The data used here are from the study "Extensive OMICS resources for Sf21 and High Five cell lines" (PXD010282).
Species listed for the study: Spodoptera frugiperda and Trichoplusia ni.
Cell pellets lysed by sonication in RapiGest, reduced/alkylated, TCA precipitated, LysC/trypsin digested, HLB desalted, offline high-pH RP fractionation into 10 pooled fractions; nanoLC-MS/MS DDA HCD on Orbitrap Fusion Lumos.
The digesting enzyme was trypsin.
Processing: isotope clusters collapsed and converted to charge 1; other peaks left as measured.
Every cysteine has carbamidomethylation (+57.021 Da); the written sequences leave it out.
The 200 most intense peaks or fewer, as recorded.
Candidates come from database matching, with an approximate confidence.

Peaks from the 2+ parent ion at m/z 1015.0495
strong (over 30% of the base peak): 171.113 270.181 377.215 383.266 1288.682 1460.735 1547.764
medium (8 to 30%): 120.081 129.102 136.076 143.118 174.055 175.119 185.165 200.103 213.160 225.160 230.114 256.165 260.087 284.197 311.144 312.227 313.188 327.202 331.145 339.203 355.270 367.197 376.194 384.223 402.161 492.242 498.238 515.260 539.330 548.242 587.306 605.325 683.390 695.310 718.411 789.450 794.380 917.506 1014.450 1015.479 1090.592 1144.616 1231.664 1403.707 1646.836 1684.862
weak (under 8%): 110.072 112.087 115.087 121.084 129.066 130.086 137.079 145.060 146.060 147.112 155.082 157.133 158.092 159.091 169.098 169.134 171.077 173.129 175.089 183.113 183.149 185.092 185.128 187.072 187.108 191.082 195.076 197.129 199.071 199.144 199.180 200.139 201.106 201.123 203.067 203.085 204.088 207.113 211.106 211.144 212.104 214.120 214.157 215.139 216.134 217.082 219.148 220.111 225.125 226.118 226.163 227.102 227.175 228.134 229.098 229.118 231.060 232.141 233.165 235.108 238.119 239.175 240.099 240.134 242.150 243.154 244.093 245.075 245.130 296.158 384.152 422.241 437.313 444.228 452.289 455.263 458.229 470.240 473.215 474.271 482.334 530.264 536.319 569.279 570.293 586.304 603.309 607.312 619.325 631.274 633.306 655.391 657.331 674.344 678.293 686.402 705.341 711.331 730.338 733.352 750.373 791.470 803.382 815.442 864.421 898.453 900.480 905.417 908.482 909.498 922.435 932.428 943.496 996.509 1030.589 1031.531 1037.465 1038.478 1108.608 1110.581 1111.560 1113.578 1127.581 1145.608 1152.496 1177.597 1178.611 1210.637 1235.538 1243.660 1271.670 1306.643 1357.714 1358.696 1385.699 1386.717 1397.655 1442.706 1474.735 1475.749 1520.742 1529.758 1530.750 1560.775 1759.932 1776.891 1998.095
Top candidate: VAVLVSGN[Deamidated]GSNLQALLDTTR
Match confidence: 0.99
Modified residues: deamidation on N8
Chemical formula: C86H149N25O31
Intensity explained: 54%
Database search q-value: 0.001
Measured neutral mass: 2028.084 Da
Order not fixed by the main ion series: V1-A2, S10-N11
Ion assignments: 270.18 is b_3, 1547.76 is y_15, 383.27 is b_4, 1460.74 is y_14, 1288.68 is y_12, 171.11 is b_2, 377.22 is y_3, 284.20 is int AVL, 175.12 is y_1, 1646.84 is y_16, 1403.71 is y_13, 213.16 is int VL, 355.27 is a_4, 313.19 is int LQA, 185.17 is int VL-CO, 789.45 is y_7, 492.24 is y_4, 605.33 is y_5, 917.51 is y_8, 718.41 is y_6, 1231.66 is y_11, 312.23 is int VLV, 260.09 is int SGN[Deamidated], 143.12 is a_2, 200.10 is int QA, 228.13 is int NL, 1030.59 is y_9, 1530.75 is y_15-NH3, 201.12 is int LD-CO, 242.15 is int LQ, 199.18 is int LL-CO, 229.12 is int LD, 1529.76 is y_15-H2O, 185.13 is int AL, 227.18 is int LL, 217.08 is int DT, 200.14 is int NL-CO, 214.16 is int LQ-CO, 482.33 is b_5, 187.11 is int VS, 158.09 is y_1-NH3, 145.06 is int SG, 900.48 is y_8-NH3, 1759.93 is y_17, 112.09 is immonium R-NH3, 157.13 is int AL-CO, 199.07 is int DT-H2O, 1385.70 is y_13-H2O, 1271.67 is y_12-NH3, 201.11 is int QA isotope, 243.15 is int LQ isotope, 169.10 is int VS-H2O